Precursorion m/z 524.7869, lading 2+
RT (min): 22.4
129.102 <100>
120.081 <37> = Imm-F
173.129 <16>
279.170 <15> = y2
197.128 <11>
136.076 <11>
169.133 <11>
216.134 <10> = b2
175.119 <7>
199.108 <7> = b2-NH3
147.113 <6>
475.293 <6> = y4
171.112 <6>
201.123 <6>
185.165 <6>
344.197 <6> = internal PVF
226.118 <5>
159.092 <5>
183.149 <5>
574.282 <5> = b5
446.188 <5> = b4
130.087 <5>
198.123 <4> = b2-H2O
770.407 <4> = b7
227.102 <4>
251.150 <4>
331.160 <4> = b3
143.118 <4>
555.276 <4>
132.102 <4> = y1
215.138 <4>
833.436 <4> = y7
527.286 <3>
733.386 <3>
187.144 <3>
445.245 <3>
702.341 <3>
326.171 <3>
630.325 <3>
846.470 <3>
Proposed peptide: SKDDKPVFL
Est. probability: 99%
Explained intensity: 31% | Backbone bonds with an ion: 6 of 8 | Measured neutral mass: 1047.559 Da | Residues whose order the peaks leave open: S1-K2, P6-V7

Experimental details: Recorded for this sample: organism: Alternaria alternata; material: resting conidia. Protease used: trypsin. Spectra from Q Exactive.